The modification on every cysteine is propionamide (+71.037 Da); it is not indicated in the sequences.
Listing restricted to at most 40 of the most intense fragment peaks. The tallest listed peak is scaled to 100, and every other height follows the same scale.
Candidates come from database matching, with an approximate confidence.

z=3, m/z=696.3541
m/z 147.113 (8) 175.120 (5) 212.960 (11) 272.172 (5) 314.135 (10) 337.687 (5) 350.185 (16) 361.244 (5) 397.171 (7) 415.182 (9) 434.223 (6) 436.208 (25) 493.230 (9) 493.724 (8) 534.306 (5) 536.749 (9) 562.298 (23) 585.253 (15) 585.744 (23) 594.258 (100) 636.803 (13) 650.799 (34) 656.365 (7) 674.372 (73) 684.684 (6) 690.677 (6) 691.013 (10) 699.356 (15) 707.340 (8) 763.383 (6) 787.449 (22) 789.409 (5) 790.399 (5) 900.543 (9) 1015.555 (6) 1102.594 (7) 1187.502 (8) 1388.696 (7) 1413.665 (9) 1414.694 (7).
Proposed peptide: REYLHGDNSDIIPTDTIK, secure, 99%
Share of listed intensity explained: 86%
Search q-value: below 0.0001
From protein: Uricase (UOX, Q3MHG7)
Organism: Bos taurus
Neutral mass: 2086.040 Da
Stretches of unproven order: R1-L4, G6-D7, P13-D15, T16-I17
Ion assignments: y1+ 147.113; y3+ 361.244; y6+ 674.372; y6++ 337.687; y7+ 787.449; y8+ 900.543; y9+ 1015.555; y10+ 1102.594; y13+ 1388.696; y14++ 763.383; b4+ 562.298; b5+ 699.356; b5++ 350.185; b7++ 436.208; b8++ 493.230; b9++ 536.749; b10+ 1187.502; b10++ 594.258; b11++ 650.799; b12+ 1413.665; b12++ 707.340; y6-H2O+ 656.365; b10-H2O++ 585.253; b10-NH3++ 585.744; a4+ 534.306; precursor-NH3+++ 690.677; int(PTD) 314.135; int(PTDT) 415.182; precursor-NH3+++ isotope 691.013

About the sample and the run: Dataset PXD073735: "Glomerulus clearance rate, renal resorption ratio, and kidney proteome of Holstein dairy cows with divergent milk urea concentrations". Sample organism: Bos taurus. Sample conditions: strain: German Holstein; material: kidney cortex and medulla; medium: total mixed ration, 15% crude protein. Peptides were generated by digestion with trypsin. Instrument | Q Exactive HF.